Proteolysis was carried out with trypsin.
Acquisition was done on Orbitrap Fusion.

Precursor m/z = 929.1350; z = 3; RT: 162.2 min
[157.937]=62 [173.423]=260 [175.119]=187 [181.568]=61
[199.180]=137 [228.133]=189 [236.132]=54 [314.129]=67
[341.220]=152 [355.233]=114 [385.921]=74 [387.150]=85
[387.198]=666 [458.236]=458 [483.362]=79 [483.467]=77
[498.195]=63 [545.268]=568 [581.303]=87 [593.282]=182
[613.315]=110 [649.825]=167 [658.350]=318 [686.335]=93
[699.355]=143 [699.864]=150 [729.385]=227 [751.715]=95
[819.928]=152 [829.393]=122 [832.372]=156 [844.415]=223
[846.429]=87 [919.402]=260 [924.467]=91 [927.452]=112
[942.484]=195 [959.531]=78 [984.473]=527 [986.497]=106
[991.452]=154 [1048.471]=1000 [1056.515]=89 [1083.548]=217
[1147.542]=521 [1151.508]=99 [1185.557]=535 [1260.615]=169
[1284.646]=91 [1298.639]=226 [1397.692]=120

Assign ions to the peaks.
175.119 y1, 387.198 y3, 458.236 y4, 545.268 y5, 658.350 y6, 729.385 y7, 844.415 y8, 991.452 y9, 1048.471 y10, 1147.542 y11, 1260.615 y12, 355.233 b3, 613.315 b5, 829.393 b7, 942.484 b8, 1056.515 b9, 1185.557 b10, 1298.639 b11, 1397.692 b12, 927.452 y9-CH4SO, 984.473 y10-CH4SO, 1083.548 y11-CH4SO, 686.335 y13-NH3²⁺, 924.467 b8-H2O, 199.180 a2, 228.133 internal LN, 341.220 internal IVQ, 387.150 internal QEE

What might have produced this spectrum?
LLQEESELNEIVQLVGM[+15.9949]DALSAPDR
ID confidence: very high

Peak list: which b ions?
b3, b5, b7, b8, b9, b10, b11 and b12.

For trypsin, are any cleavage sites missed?
None were missed.